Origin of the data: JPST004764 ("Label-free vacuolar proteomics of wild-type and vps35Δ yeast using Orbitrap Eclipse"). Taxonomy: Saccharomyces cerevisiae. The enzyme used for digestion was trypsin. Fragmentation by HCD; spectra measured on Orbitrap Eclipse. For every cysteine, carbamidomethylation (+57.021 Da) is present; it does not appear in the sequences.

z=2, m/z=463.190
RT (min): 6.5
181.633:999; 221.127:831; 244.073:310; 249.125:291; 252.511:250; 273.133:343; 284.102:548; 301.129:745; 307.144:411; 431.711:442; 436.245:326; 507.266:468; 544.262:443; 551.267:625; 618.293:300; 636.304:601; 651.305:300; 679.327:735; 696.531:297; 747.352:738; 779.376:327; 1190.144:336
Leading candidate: ECESLCK, confident, 98%
Modifications: only the fixed ones | Explained intensity: 17% | Cleavages seen: 3 of 6 | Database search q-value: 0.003
Peak identities: y2 = 307.14, y4 = 507.27, y5-18 = 618.29, y5 = 636.30